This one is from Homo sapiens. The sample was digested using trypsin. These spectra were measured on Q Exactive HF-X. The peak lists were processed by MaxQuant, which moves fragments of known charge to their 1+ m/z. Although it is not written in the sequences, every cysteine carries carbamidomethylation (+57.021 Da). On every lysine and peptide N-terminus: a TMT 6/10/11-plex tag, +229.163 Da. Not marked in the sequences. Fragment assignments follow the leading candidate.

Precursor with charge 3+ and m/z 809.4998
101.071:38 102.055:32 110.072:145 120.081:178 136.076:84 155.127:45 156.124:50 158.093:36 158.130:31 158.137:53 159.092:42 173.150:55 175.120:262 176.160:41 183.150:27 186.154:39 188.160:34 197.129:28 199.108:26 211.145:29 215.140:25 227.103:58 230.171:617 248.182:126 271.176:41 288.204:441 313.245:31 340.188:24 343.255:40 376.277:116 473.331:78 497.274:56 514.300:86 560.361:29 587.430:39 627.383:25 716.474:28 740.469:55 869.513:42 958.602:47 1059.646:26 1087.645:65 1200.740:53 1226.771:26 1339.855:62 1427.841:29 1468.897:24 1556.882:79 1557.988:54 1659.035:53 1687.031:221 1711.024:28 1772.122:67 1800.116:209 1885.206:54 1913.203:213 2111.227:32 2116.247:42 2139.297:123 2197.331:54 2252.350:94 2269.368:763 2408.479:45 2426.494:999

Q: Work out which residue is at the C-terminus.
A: R = arginine.

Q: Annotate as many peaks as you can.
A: 2426.49: precursor; 230.17: cleaved tag; 288.20: y2; 175.12: y1; 1687.03: b8; 1913.20: b10; 1800.12: b9; 2139.30: b12; 514.30: y4; 1772.12: a9; 1087.65: b5; 1339.86: y9; 497.27: y4-NH3; 740.47: y6; 1557.99: b7; 1885.21: a10; 1659.04: a8; 958.60: b4; 869.51: y7; 271.18: y2-NH3; 587.43: b1; 158.09: y1-NH3; 102.06: Imm-E; 1711.02: y12; 716.47: b2; 1059.65: a5; 1226.77: y8; 627.38: y5; 340.19: int LPE; 1468.90: y10

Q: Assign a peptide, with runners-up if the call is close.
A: KEIEELKELLPEIR
Posterior probability: 0.99

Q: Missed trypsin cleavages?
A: 2 skipped, after K1 and K7.

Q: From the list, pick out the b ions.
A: b1, b2, b4, b5, b7, b8, b9, b10 and b12.

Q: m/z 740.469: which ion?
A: Peak at m/z 740.469, assigned y6: the last 6 residues (LLPEIR), charge 1+.

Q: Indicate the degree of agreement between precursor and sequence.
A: The error is +0.5 ppm relative to the theoretical m/z of 809.4994.